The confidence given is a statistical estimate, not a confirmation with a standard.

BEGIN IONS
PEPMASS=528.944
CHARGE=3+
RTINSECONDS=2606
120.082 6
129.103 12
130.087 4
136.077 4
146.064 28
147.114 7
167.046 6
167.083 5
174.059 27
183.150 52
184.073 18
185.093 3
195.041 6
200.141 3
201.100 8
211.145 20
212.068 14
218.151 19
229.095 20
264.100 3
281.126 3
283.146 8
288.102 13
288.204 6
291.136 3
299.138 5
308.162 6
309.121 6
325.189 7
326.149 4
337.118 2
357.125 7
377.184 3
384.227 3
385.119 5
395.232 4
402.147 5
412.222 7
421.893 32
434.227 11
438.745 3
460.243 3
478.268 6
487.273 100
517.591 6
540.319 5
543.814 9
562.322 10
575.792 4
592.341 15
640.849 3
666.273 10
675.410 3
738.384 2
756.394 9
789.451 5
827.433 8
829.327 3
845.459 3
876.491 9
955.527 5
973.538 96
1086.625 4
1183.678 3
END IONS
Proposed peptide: (+42.01)-MNNPIPSNLKSEAK (confidence 99%)
Mods: acetylation on the N-terminus; Elemental formula: C67H113N19O23S; Calculated mass: 1583.7977 Da; Species: Homo sapiens; Precursor neutral mass: 1583.810 Da; Order not fixed by the main ion series: S11-E12
Identified fragments: y1-H2O 129.103; y1-NH3 130.087; a1 146.064; y1 147.114; int PS-H2O 167.083; b1 174.059; int PI-CO 183.150; int PS 185.093; y2-H2O 200.141; int NN-CO 201.100; int PI 211.145; y2 218.151; int NN 229.095; int PSN-H2O 281.126; b2 288.102; int PSN 299.138; int NPI 325.189; int NNP 326.149; b3-NH3 385.119; y7(2+) 395.232; b3 402.147; int IPSN 412.222; y4 434.227; y8(2+) 438.745; y9-H2O(2+) 478.268; y9(2+) 487.273; int PSNLK 540.319; y10(2+) 543.814; y5 562.322; y11(2+) 592.341; y12-NH3(2+) 640.849; y6 675.410; y7 789.451; y8 876.491; y9-H2O 955.527; y9 973.538; y10 1086.625; y11 1183.678

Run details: Derived from Homo sapiens. Peptides were generated by digestion with trypsin. The method of fragmentation was HCD.